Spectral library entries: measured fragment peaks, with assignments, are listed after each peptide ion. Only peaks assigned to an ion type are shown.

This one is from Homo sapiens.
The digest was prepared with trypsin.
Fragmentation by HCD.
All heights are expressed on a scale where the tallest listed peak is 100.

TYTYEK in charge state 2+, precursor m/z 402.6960
mz[129.104] = 15 "y(1)-H2O"
mz[130.088] = 6 "y(1)-NH3"
mz[136.077] = 27 "immonium Y"
mz[147.114] = 13 "y(1)"
mz[237.125] = 100 "a(2)"
mz[247.110] = 3 "b(2)-H2O"
mz[258.147] = 18 "y(2)-H2O"
mz[265.121] = 21 "b(2)"
mz[276.158] = 19 "y(2)"
mz[293.116] = 4 "int. YE"
mz[393.690] = 2 "p-H2O++"
mz[439.223] = 15 "y(3)"
mz[522.259] = 1 "y(4)-H2O"
mz[540.272] = 50 "y(4)"
mz[685.326] = 7 "y(5)-H2O"
mz[703.337] = 12 "y(5)"
Match probability: 0.99

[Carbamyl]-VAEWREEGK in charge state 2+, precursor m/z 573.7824
mz[143.081] = 36 "b(1)"
mz[147.113] = 17 "y(1)"
mz[159.091] = 10 "immonium W"
mz[186.124] = 8 "a(2)"
mz[201.087] = 14 "int. AE"
mz[204.134] = 41 "y(2)"
mz[214.119] = 25 "b(2)"
mz[315.166] = 9 "a(3)"
mz[333.177] = 10 "y(3)"
mz[343.158] = 7 "b(3)"
mz[402.703] = 15 "y(6)++"
mz[458.216] = 5 "y(7)-H2O++"
mz[467.224] = 16 "y(7)++"
mz[502.743] = 53 "y(8)++"
mz[564.774] = 5 "p-H2O++"
mz[565.267] = 75 "p-NH3++"
mz[601.277] = 9 "int. EWRE"
mz[618.319] = 20 "y(5)"
mz[786.389] = 11 "y(6)-H2O"
mz[787.374] = 14 "y(6)-NH3"
mz[804.399] = 66 "y(6)"
mz[814.385] = 9 "b(6)"
mz[915.431] = 22 "y(7)-H2O"
mz[926.400] = 12 "b(7)-NH3"
mz[933.440] = 69 "y(7)"
mz[943.426] = 26 "b(7)"
mz[983.425] = 7 "b(8)-NH3"
mz[986.463] = 12 "y(8)-H2O"
mz[987.458] = 13 "y(8)-NH3"
mz[1000.443] = 12 "b(8)"
mz[1001.442] = 12 "b(8) isotope"
mz[1004.478] = 100 "y(8)"
Match probability: 0.99